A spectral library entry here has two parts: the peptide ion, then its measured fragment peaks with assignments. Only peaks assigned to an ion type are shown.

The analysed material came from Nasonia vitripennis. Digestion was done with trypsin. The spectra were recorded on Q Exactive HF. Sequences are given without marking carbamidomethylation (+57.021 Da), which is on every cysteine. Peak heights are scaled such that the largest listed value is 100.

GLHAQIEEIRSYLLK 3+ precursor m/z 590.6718
(129.102, 100) <y_1-H2O>
(130.086, 42) <y_1-NH3>
(136.076, 71) <immonium Y>
(143.118, 25) <a_2>
(147.113, 76) <y_1>
(171.112, 13) <b_2>
(199.180, 49) <int LL-CO>
(209.102, 13) <int HA>
(227.175, 14) <int LL>
(260.196, 22) <y_2>
(290.159, 17) <b_3-H2O>
(308.171, 28) <b_3>
(446.783, 17) <y_7^2>
(533.967, 38) <y_13^3>
(690.355, 13) <b_12-H2O^2>
(699.354, 17) <b_12^2>
(731.917, 28) <y_12^2>
(755.904, 27) <b_13^2>
(878.428, 13) <b_8>
How sure: 90%